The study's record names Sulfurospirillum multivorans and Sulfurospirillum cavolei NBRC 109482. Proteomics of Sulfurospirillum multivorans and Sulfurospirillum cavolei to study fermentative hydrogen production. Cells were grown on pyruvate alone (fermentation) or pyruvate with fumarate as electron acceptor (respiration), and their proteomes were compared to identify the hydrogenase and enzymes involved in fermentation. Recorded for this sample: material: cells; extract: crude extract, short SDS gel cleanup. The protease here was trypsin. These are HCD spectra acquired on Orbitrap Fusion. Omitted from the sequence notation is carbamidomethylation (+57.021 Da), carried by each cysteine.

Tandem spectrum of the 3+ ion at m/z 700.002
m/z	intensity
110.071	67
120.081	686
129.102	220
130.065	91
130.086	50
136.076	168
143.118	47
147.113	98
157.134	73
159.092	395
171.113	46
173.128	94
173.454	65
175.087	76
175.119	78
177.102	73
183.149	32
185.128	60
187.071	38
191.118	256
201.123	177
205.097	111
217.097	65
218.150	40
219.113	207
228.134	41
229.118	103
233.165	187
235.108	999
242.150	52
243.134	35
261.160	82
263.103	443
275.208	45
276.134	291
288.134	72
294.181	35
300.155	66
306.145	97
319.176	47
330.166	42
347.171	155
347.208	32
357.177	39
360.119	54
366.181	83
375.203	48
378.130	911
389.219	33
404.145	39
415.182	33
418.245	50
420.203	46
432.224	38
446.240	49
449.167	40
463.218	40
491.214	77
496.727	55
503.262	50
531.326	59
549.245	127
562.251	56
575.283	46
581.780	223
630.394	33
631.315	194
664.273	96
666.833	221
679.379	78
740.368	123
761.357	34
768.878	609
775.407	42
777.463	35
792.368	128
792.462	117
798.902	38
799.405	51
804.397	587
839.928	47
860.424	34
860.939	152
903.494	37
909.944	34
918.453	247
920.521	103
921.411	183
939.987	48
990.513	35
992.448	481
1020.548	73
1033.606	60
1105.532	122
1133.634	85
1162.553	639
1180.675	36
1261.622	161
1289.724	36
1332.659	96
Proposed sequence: DFDLAGFAVGIAEKDEMNR
Reliability: 0.99
Modifications: none
Chemical formula: C91H140N24O31S
Bonds covered: 16 of 18
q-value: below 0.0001
Protein's organism: Sulfurospirillum multivorans
Order taken from the database: D1-F2, M17-N18
Explained peaks: y1+ 175.119, y3+ 420.203, y4+ 549.245, y5+ 664.273, y6+ 792.368, y7+ 921.411, y8+ 992.448, y8++ 496.727, y9+ 1105.532, y10+ 1162.553, y10++ 581.780, y11+ 1261.622, y11++ 631.315, y12+ 1332.659, y12++ 666.833, y13++ 740.368, y14++ 768.878, y15++ 804.397, y16++ 860.939, y17++ 918.453, b2+ 263.103, b3+ 378.130, b4+ 491.214, b5+ 562.251, y17-NH3++ 909.944, b3-H2O+ 360.119, a2+ 235.108, a4+ 463.218, int(AV-CO) 143.118, int(LA-CO) 157.134, int(AV) 171.113, int(GF-CO) 177.102, int(LA) 185.128, int(DL-CO) 201.123, int(GF) 205.097, int(AVG) 228.134, int(DL) 229.118, int(LAG) 242.150, int(AGF) 276.134, int(DLA) 300.155, int(AGFA) 347.171, int(DLAG) 357.177, int(GFAV) 375.203, int(LAGF) 389.219, imm F 120.081
Apparently also in the isolation window: AFSIEMEGVIDQFVANAKK, charge 3, m/z 699.70; its peaks: y1+ 147.113, b2+ 219.113, y2+ 275.208, b3+ 306.145, y5+ 531.326, y6+ 630.394, y7+ 777.463, y9+ 1020.548, y10+ 1133.634, y12+ 1289.724